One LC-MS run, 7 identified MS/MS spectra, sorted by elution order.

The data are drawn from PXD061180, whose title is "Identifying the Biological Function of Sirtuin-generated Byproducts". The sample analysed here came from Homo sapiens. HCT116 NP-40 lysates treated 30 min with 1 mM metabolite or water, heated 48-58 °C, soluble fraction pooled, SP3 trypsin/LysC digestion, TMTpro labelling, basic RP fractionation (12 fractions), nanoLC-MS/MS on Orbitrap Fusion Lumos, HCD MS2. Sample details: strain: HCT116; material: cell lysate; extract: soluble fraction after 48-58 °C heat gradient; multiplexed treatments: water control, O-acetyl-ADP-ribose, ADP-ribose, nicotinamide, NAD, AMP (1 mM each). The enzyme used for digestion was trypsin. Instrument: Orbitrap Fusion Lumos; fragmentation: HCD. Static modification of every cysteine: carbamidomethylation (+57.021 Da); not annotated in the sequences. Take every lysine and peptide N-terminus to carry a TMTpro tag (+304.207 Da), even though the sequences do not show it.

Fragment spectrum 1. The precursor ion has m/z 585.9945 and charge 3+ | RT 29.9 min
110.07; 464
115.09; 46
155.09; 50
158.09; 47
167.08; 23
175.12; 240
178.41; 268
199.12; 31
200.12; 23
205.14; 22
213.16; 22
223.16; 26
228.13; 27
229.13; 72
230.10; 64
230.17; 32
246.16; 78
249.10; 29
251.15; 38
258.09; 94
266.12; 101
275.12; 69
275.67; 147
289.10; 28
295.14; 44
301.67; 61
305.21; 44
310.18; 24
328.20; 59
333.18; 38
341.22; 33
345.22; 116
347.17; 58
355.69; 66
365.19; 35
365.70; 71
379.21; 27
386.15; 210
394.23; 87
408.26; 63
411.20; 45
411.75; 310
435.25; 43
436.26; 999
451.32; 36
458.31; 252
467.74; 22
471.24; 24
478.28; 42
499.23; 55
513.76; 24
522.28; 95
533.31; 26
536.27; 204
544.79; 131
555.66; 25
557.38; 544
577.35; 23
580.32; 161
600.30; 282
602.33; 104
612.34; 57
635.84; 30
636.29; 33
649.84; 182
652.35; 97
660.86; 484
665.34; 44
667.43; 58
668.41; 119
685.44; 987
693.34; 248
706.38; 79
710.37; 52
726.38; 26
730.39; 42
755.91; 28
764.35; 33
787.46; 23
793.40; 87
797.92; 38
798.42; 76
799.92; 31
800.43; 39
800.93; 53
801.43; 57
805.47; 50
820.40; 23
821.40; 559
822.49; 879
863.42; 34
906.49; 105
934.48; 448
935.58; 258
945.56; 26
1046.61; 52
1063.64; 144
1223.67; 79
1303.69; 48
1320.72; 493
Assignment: MPCQLHQVIVAR (0.99)
Order taken from the database: none
Interpreted peaks: 110.07 is immonium H, 158.09 is y1-NH3+, 175.12 is y1+, 213.16 is internal VI, 223.16 is internal LH-CO, 228.13 is internal QV, 229.13 is y2-NH3+, 230.10 is internal PC-CO, 246.16 is y2+, 251.15 is internal LH, 258.09 is internal PC, 266.12 is internal HQ, 289.10 is internal CQ, 305.21 is intact tag, 328.20 is y3-NH3+, 341.22 is internal QVI, 345.22 is y3+, 365.19 is internal HQV, 379.21 is internal QLH, 386.15 is internal PCQ, 408.26 is a1+, 411.75 is y7++, 436.26 is b1+, 458.31 is y4+, 478.28 is internal LHQV, 499.23 is internal PCQL, 533.31 is b2+, 536.27 is b6++, 557.38 is y5+, 580.32 is prec-NH3+++, 600.30 is b7++, 612.34 is y10++, 636.29 is internal PCQLH, 649.84 is b8++, 652.35 is y11-NH3++, 660.86 is y11++, 665.34 is a3+, 668.41 is y6-NH3+, 685.44 is y6+, 693.34 is b3+, 706.38 is b9++, 755.91 is b10++, 764.35 is internal PCQLHQ, 793.40 is a4+, 805.47 is y7-NH3+, 821.40 is b4+, 822.49 is y7+, 906.49 is a5+, 934.48 is b5+, 935.58 is y8+, 1046.61 is y9-NH3+, 1063.64 is y9+, 1223.67 is y10+, 1303.69 is y11-NH3+, 1320.72 is y11+

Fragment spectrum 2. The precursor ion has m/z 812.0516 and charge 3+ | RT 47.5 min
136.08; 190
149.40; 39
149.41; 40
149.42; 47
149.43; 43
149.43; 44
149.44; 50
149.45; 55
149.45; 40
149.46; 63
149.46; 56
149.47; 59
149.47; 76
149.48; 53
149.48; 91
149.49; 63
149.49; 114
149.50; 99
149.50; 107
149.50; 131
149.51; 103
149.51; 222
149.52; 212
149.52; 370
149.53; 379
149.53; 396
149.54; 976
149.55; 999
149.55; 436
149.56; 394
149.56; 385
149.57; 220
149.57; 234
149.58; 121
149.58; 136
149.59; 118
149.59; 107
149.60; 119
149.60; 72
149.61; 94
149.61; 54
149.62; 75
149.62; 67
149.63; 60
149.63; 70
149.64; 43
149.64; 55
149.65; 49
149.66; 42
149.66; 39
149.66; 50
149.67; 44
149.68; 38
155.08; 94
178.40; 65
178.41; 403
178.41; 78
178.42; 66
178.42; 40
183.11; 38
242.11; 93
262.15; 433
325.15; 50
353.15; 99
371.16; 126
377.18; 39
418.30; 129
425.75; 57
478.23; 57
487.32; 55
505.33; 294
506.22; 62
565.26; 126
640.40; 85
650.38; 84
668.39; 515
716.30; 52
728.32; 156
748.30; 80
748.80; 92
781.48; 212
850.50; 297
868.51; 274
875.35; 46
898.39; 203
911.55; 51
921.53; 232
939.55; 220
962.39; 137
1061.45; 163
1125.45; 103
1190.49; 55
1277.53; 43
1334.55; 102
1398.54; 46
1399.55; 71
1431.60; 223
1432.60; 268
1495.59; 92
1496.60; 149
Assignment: LSYLSAPGSEYSM[Oxidation]YSTDSR (0.99)
Order taken from the database: G8-E10, S18-R19
Interpreted peaks: 136.08 is immonium Y, 242.11 is internal PGS, 262.15 is y2+, 371.16 is internal PGSE, 377.18 is y3+, 418.30 is b1+, 478.23 is y4+, 487.32 is b2-H2O+, 505.33 is b2+, 565.26 is y5+, 640.40 is a3+, 650.38 is b3-H2O+, 668.39 is b3+, 716.30 is y13-CH4SO++, 728.32 is y6+, 748.30 is y13++, 748.80 is y13++ M+1, 781.48 is b4+, 850.50 is b5-H2O+, 868.51 is b5+, 875.35 is y7+, 898.39 is y8-CH4SO+, 911.55 is a6+, 921.53 is b6-H2O+, 939.55 is b6+, 962.39 is y8+, 1061.45 is y9-CH4SO+, 1125.45 is y9+, 1190.49 is y10-CH4SO+, 1277.53 is y11-CH4SO+, 1334.55 is y12-CH4SO+, 1398.54 is y12+, 1399.55 is y12+ M+1, 1431.60 is y13-CH4SO+, 1432.60 is y13-CH4SO+ M+1, 1495.59 is y13+, 1496.60 is y13+ M+1

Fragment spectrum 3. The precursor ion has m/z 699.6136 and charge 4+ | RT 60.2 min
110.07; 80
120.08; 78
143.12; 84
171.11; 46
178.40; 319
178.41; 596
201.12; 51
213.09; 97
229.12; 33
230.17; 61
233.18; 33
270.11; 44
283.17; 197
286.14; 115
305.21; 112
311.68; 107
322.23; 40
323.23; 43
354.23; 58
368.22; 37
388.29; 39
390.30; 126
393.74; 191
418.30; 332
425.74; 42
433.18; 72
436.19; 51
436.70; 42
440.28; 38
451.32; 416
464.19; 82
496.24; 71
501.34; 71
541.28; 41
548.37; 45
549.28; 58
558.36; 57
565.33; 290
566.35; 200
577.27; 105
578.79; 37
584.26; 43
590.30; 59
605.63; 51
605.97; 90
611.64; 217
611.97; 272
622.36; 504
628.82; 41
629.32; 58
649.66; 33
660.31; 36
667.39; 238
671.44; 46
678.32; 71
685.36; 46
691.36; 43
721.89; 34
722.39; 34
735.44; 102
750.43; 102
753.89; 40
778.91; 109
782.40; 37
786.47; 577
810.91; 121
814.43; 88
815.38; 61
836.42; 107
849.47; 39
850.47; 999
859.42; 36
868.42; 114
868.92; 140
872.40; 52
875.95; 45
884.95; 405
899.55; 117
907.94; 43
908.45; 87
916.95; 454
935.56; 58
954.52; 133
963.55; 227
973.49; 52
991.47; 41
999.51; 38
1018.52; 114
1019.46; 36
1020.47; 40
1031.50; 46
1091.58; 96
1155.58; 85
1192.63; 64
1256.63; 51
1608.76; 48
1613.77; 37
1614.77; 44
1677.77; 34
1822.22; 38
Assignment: IM[Oxidation]GLDLPDGGHLTHGFM[Oxidation]TDK (0.99)
Order taken from the database: G15-F16
Interpreted peaks: 110.07 is immonium H, 120.08 is immonium F, 143.12 is internal GL-CO, 171.11 is internal GL, 201.12 is internal LD-CO, 213.09 is internal PD, 229.12 is internal LD, 270.11 is internal PDG, 286.14 is internal GLD, 305.21 is intact tag, 390.30 is a1+, 418.30 is b1+, 433.18 is internal M[Oxidation]GLD, 451.32 is y1+, 464.19 is internal PDGGH, 501.34 is b2-CH4SO+, 558.36 is b3-CH4SO+, 565.33 is b2+, 566.35 is y2+, 577.27 is internal PDGGHL, 611.64 is y14+++, 611.97 is y14+++ M+1, 622.36 is b3+, 628.82 is y8++, 629.32 is y8++ M+1, 667.39 is y3+, 671.44 is b4-CH4SO+, 685.36 is y9++, 721.89 is y10-CH4SO++, 722.39 is y10-CH4SO++ M+1, 735.44 is b4+, 750.43 is y4-CH4SO+, 753.89 is y10++, 778.91 is y12-CH4SO++, 782.40 is y11++, 786.47 is b5-CH4SO+, 810.91 is y12++, 814.43 is y4+, 836.42 is y13-CH4SO++, 850.47 is b5+, 859.42 is y13-H2O++, 868.42 is y13++, 868.92 is y13++ M+1, 884.95 is y14-CH4SO++, 899.55 is b6-CH4SO+, 907.94 is y14-H2O++, 908.45 is y14-H2O++ M+1, 916.95 is y14++, 935.56 is a6+, 954.52 is y6-CH4SO+, 963.55 is b6+, 973.49 is y15++, 1018.52 is y6+, 1091.58 is y7-CH4SO+, 1155.58 is y7+, 1192.63 is y8-CH4SO+, 1256.63 is y8+

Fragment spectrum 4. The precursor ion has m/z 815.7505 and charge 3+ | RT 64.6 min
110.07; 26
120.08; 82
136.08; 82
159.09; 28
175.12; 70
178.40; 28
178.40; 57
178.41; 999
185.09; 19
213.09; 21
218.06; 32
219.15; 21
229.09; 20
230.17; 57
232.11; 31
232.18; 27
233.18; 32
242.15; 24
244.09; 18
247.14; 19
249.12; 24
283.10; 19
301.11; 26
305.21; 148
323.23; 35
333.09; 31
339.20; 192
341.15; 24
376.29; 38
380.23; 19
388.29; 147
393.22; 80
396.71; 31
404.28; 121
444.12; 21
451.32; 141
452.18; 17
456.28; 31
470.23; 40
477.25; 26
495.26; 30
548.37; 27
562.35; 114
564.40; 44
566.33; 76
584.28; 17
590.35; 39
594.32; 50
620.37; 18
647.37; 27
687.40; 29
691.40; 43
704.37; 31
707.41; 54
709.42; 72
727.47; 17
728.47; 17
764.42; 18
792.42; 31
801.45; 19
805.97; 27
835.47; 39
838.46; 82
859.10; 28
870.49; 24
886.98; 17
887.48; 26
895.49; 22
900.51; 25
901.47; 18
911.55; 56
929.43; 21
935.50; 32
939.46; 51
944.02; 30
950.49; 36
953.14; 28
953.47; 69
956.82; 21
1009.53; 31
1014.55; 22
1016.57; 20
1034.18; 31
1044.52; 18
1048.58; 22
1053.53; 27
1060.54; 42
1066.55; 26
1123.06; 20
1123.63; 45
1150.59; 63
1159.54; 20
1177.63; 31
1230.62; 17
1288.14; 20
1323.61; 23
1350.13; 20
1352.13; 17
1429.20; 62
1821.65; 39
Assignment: FGGPEM[Oxidation]YGYPDPSYLK (0.90)
Order taken from the database: F1-G3, P4-E5, Y7-G8, P10-D11, P12-S13
Interpreted peaks: 120.08 is immonium F, 136.08 is immonium Y, 305.21 is intact tag, 451.32 is y1+, 456.28 is y5++, 564.40 is y2+, 566.33 is b3+, 727.47 is y3+, 764.42 is a5+, 792.42 is b5+, 911.55 is y5+, 939.46 is b6+, 1123.63 is y7+, 1159.54 is b8+

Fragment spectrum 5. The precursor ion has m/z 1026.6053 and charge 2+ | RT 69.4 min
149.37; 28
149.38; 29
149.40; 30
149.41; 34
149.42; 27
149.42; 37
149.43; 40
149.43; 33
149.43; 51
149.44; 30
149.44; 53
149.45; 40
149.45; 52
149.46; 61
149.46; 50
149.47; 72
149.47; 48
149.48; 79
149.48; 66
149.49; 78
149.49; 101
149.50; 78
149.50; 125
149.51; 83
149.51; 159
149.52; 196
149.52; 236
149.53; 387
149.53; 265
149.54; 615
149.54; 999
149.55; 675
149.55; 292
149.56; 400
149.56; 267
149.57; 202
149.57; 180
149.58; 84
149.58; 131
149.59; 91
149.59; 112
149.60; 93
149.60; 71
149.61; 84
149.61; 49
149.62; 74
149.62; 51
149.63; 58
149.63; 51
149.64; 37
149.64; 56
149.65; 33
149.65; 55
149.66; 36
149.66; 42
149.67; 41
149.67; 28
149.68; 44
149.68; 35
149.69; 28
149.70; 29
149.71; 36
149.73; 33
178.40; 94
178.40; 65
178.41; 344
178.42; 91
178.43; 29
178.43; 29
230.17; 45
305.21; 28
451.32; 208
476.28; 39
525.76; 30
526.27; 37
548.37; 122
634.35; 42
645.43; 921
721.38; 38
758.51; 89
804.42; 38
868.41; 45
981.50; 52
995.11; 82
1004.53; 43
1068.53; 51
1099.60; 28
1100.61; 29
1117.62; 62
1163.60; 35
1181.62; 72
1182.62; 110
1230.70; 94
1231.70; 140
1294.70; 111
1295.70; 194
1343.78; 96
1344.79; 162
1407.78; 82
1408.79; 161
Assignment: GNGTSM[Oxidation]ISLIIPPK (0.99)
Order taken from the database: G1-N2, G3-T4
Interpreted peaks: 305.21 is intact tag, 451.32 is y1+, 476.28 is b2+, 548.37 is y2+, 634.35 is b4+, 645.43 is y3+, 721.38 is b5+, 758.51 is y4+, 804.42 is b6-CH4SO+, 868.41 is b6+, 981.50 is b7+, 1004.53 is b8-CH4SO+, 1068.53 is b8+, 1117.62 is b9-CH4SO+, 1163.60 is b9-H2O+, 1181.62 is b9+, 1230.70 is b10-CH4SO+, 1231.70 is b10-CH4SO+ M+1, 1294.70 is b10+, 1343.78 is b11-CH4SO+, 1407.78 is b11+

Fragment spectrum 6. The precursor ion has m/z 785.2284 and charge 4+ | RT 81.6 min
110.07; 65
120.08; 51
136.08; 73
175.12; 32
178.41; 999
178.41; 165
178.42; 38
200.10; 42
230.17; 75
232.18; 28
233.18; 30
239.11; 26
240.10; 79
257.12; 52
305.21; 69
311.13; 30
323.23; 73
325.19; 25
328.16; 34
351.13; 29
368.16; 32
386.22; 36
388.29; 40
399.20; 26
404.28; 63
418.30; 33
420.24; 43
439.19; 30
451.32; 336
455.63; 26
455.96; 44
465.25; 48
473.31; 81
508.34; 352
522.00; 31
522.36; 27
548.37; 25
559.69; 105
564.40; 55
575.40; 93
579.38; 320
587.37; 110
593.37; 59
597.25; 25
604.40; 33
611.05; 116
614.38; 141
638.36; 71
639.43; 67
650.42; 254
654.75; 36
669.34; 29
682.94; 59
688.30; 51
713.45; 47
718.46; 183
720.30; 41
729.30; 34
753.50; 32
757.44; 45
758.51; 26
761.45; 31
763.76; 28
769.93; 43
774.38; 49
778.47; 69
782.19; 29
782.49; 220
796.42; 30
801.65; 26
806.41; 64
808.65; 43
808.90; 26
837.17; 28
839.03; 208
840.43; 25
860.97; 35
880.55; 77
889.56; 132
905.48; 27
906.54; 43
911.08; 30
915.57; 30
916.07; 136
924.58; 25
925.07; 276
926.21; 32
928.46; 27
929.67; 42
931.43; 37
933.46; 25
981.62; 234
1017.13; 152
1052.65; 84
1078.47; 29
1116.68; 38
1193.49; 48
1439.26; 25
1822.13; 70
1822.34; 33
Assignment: VSLIKQSAQLTALAAQQQAAGK (0.99)
Order taken from the database: S2-L3, I4-K5
Interpreted peaks: 200.10 is internal AQ, 257.12 is internal QQ, 305.21 is intact tag, 328.16 is internal AQQ, 399.20 is internal AAQQ, 404.28 is b1+, 451.32 is y1+, 473.31 is b2-H2O+, 508.34 is y2+, 575.40 is b5++, 579.38 is y3+, 604.40 is b3+, 639.43 is b6++, 650.42 is y4+, 682.94 is b7++, 718.46 is b8++, 761.45 is y5-NH3+, 778.47 is y5+, 782.49 is b9++, 839.03 is b10++, 880.55 is b11-H2O++, 889.56 is b11++, 906.54 is y6+, 916.07 is b12-H2O++, 925.07 is b12++, 981.62 is b13++, 1017.13 is b14++, 1052.65 is b15++, 1116.68 is b16++

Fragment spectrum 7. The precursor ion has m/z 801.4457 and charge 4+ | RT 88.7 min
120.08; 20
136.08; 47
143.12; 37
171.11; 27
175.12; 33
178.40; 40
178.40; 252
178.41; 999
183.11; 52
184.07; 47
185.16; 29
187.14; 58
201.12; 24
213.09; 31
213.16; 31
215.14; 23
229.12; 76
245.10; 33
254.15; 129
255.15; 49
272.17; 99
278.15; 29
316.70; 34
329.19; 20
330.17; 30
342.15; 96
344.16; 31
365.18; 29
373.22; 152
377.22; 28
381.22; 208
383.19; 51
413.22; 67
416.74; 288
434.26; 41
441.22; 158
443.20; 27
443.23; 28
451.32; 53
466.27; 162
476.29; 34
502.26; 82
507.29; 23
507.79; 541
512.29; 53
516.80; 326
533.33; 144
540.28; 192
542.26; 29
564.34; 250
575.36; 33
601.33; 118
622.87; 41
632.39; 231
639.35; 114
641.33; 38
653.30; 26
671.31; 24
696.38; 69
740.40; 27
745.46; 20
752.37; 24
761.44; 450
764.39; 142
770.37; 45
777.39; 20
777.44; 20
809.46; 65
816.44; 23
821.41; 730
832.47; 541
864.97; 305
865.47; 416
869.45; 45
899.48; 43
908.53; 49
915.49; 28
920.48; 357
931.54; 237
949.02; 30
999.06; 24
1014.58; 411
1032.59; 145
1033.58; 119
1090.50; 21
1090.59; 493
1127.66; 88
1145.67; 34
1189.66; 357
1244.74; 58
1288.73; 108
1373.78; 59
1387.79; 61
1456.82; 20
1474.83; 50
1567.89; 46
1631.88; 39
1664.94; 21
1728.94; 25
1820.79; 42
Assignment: EVVEAVTIVETPPM[Oxidation]VVVGIVGYVETPR (0.99)
Order taken from the database: P13-M14, G18-I19
Interpreted peaks: 136.08 is immonium Y, 143.12 is internal AV-CO, 171.11 is internal AV, 175.12 is y1+, 183.11 is internal VT-H2O, 185.16 is internal IV-CO, 187.14 is internal TI-CO, 201.12 is internal VT, 213.16 is internal IV, 215.14 is internal TI, 229.12 is internal VE, 245.10 is internal PM[Oxidation], 255.15 is y2-NH3+, 272.17 is y2+, 330.17 is internal VET, 342.15 is internal PPM[Oxidation], 344.16 is internal PM[Oxidation]V, 373.22 is y3+, 434.26 is b1+, 441.22 is internal PPM[Oxidation]V, 443.20 is internal TPPM[Oxidation], 443.23 is internal PM[Oxidation]VV, 502.26 is y4+, 533.33 is b2+, 540.28 is internal PPM[Oxidation]VV, 601.33 is y5+, 632.39 is b3+, 639.35 is internal PPM[Oxidation]VVV, 761.44 is b4+, 764.39 is y6+, 816.44 is y15++, 821.41 is y7+, 832.47 is b5+, 864.97 is y16++, 865.47 is y16++ M+1, 915.49 is y17++, 920.48 is y8+, 931.54 is b6+, 1014.58 is b7-H2O+, 1032.59 is b7+, 1090.59 is y10+, 1127.66 is b8-H2O+, 1145.67 is b8+, 1189.66 is y11+, 1244.74 is b9+, 1288.73 is y12+, 1373.78 is b10+, 1387.79 is y13+, 1456.82 is b11-H2O+, 1474.83 is b11+, 1567.89 is y15-CH4SO+, 1631.88 is y15+, 1664.94 is y16-CH4SO+, 1728.94 is y16+